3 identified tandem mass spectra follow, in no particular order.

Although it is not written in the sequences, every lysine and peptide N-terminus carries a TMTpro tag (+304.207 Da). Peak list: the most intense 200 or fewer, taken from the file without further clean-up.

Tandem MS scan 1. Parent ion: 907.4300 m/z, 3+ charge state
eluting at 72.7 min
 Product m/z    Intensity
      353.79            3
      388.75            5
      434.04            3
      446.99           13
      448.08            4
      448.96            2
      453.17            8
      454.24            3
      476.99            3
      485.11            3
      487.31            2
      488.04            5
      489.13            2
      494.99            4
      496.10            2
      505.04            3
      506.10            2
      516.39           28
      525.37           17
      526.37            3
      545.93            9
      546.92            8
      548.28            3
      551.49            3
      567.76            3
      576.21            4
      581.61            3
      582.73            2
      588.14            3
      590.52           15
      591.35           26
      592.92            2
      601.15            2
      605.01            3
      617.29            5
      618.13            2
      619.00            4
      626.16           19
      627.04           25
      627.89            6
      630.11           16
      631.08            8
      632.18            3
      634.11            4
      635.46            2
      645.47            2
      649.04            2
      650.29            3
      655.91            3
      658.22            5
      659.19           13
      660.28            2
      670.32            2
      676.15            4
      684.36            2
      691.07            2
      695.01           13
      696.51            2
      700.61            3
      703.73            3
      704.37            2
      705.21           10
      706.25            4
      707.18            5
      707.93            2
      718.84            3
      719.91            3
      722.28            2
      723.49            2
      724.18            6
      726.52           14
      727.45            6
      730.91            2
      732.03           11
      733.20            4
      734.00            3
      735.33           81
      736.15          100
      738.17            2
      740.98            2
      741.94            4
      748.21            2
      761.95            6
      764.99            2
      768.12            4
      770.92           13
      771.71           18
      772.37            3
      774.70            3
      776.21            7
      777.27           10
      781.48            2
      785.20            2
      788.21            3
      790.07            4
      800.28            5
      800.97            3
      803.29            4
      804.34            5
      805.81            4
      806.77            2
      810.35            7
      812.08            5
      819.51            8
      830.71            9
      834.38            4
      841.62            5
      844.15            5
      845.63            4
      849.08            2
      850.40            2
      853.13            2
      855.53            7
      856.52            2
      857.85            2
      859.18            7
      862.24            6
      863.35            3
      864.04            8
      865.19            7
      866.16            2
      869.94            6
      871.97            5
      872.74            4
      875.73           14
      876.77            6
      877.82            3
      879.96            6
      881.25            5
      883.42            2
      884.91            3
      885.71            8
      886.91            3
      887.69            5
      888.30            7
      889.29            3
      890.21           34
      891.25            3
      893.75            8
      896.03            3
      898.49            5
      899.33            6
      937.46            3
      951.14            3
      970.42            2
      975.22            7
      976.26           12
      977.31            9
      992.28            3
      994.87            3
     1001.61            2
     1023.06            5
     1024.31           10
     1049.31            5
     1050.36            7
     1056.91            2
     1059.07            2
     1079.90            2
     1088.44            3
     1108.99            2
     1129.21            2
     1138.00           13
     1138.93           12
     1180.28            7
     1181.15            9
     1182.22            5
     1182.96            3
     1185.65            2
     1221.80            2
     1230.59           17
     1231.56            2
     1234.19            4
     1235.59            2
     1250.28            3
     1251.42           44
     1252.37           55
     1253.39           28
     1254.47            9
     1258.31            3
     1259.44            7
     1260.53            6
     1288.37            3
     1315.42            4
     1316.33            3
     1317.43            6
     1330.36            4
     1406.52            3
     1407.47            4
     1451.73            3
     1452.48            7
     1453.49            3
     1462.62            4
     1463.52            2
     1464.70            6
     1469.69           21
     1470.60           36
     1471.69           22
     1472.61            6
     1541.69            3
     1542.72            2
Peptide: EAAEAESGMAPGGPGEGDGSLVNASR [very high, 99%]
Error: +0.1 ppm
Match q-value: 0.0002
Order not fixed by the main ion series: E6-S7, P11-G12, P14-D18, G19-S20, N23-R26
Peaks accounted for: 735.33 y16(2+), 1251.42 b10, 1469.69 y16, 626.16 b10(2+), 525.37 b8(2+), 630.11 y13(2+), 446.99 y4, 770.92 y17(2+), 659.19 y6, 1138.00 b22(2+), 732.03 b13(2+), 705.21 b4, 545.93 y5, 776.21 b5, 1049.31 b8, 576.21 b3, 448.08 y4+i, 803.29 y8, 1315.42 y14, 706.25 b4+i, 1462.62 b13, 992.28 b7, 434.04 b1, 1316.33 y14+i, 660.28 y6+i, 1463.52 b13+i

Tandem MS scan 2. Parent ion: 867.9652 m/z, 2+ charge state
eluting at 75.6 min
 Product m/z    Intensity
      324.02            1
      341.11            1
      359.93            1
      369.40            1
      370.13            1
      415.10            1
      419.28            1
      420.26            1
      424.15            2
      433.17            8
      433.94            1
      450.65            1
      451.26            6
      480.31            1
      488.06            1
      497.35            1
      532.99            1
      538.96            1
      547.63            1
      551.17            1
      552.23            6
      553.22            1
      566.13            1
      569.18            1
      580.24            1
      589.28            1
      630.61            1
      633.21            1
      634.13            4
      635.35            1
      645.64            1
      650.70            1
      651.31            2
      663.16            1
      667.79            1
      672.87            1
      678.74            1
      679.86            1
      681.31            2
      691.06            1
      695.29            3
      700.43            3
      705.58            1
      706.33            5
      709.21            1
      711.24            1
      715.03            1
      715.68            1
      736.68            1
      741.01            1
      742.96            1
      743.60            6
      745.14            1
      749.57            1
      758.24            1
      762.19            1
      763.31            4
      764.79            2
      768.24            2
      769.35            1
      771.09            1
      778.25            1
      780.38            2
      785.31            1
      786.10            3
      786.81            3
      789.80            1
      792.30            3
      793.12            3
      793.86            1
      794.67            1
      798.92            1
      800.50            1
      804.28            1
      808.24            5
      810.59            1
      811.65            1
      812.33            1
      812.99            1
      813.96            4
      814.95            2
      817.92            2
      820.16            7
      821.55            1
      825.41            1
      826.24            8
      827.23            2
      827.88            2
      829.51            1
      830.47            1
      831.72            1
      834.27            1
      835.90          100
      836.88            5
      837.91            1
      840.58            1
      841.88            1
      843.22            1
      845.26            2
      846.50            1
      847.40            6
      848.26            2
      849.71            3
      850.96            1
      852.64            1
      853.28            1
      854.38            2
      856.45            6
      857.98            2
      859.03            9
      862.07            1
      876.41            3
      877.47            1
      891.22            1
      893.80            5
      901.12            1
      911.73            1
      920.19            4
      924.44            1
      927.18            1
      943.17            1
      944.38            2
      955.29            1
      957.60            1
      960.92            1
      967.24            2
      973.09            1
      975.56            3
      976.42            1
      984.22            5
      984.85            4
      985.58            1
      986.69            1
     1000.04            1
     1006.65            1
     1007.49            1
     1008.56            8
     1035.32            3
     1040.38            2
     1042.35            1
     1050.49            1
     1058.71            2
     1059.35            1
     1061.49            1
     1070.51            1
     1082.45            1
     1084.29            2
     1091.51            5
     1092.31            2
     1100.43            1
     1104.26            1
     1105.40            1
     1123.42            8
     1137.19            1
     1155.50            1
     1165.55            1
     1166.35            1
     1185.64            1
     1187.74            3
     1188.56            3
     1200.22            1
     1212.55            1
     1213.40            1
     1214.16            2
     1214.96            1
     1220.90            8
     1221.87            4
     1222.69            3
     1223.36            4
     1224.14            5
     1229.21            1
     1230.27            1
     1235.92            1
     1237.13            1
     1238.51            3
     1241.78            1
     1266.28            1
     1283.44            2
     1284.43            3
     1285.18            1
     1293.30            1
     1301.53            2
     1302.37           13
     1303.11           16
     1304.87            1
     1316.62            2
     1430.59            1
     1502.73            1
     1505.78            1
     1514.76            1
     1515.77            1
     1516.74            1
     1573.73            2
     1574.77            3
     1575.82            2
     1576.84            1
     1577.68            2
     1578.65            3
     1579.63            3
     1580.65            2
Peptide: NFELM(ox)EAEK [high, 90%]
Error: +0.2 ppm
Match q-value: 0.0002
Order not fixed by the main ion series: N1-E3, L4-E6, A7-E8
Peaks accounted for: 859.03 parent-H2O(2+), 433.17 y1-H2O, 451.26 y1, 1284.43 b8, 695.29 b3, 651.31 y3

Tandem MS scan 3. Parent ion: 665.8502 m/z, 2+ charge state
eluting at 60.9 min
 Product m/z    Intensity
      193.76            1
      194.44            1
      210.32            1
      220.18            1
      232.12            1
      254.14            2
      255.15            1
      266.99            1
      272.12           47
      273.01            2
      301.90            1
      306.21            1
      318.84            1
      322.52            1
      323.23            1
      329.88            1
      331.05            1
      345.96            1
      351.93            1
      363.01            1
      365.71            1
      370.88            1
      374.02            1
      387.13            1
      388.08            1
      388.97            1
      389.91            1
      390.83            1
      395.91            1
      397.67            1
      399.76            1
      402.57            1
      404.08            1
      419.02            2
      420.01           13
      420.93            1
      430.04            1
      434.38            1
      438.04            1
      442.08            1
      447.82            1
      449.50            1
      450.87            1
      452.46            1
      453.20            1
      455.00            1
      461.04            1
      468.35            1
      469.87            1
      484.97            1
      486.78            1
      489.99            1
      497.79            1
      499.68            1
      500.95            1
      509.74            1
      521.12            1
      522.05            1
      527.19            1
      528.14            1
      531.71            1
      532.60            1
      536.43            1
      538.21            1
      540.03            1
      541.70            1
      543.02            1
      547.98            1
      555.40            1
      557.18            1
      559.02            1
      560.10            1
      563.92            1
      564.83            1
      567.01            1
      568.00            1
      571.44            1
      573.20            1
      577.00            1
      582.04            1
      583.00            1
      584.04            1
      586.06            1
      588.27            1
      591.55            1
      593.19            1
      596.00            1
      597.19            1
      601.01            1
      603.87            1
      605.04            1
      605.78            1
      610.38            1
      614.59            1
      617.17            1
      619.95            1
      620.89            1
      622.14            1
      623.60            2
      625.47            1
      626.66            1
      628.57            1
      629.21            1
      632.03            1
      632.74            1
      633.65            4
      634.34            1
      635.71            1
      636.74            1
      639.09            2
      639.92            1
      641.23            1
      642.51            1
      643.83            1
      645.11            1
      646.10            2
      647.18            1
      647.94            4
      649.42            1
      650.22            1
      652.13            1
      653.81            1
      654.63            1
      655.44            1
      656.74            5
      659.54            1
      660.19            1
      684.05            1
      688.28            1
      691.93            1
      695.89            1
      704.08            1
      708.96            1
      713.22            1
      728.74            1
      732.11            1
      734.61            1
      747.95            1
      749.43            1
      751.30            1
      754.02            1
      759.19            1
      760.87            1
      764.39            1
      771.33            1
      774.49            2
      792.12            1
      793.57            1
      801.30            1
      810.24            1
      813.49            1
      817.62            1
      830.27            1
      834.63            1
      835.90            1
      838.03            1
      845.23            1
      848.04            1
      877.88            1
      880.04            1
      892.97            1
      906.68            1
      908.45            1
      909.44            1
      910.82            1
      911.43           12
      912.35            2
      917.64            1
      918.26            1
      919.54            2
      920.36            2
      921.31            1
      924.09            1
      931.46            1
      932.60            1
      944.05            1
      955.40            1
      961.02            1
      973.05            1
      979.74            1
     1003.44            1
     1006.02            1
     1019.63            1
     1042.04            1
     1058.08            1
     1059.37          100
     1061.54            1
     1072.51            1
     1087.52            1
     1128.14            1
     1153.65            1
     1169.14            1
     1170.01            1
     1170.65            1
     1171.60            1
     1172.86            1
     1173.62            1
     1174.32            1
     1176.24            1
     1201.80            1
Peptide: DPAGEAVDPR [high, 90%]
Error: +0.7 ppm
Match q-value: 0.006
Order not fixed by the main ion series: P2-D8, P9-R10
Peaks accounted for: 1059.37 b8, 272.12 y2, 420.01 b1, 911.43 y9, 656.74 parent-H2O(2+), 912.35 y9+i, 420.93 b1+i

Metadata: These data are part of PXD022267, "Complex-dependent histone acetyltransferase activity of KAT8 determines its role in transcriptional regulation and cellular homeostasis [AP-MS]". Source species: Homo sapiens. Sample conditions: strain: THP-1; material: cells, anti-FLAG immunoprecipitate; treatment: anti-FLAG pull-down; mixed bait: parental, FLAG-KANSL2, FLAG-KANSL3, FLAG-KAT8. Cleaved with trypsin. Mass spectrometer: Orbitrap Fusion Lumos. Fragmentation method: CID. MS2 resolution: low (0.5 m/z tolerance).